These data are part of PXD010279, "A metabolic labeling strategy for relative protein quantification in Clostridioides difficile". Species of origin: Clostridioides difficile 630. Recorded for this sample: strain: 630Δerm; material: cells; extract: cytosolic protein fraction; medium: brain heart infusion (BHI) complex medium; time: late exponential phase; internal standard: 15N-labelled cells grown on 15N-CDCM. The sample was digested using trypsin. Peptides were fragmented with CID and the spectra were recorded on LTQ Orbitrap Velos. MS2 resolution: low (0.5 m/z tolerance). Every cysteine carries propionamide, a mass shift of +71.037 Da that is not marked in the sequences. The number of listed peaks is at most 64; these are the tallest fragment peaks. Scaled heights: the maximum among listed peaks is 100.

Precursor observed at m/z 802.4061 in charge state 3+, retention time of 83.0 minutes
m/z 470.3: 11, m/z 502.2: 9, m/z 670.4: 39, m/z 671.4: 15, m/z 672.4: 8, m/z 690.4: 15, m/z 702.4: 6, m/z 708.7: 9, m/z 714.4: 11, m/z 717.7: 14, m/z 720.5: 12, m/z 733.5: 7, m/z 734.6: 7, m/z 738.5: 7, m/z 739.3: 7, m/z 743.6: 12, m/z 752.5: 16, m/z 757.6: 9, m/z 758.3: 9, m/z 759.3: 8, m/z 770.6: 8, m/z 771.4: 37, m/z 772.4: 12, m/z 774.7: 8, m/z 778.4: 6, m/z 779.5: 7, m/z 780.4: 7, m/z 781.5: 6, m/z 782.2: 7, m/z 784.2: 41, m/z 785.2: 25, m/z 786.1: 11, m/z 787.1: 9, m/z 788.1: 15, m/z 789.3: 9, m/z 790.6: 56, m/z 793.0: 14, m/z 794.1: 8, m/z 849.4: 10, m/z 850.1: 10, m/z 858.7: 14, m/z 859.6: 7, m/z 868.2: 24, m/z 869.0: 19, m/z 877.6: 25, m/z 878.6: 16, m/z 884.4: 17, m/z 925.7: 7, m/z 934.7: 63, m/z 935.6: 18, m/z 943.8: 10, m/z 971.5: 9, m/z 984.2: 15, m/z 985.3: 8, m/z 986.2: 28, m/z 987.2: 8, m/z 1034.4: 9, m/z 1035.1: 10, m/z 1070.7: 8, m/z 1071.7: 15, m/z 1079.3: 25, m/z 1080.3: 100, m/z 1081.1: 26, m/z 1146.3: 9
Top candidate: N[+0.9840]GFTVGIVDDVTNTSLTPSEPIK
Certainty: 80%
Fragment annotation: y18-H2O^2 at 934.7 | y6 at 670.4 | y7 at 771.4 | y8 at 884.4 | y6 13C at 671.4 | b7 at 690.4 | y16^2 at 858.7 | y7 13C at 772.4 | y18^2 at 943.8 | b5-H2O at 502.2 | y9 at 971.5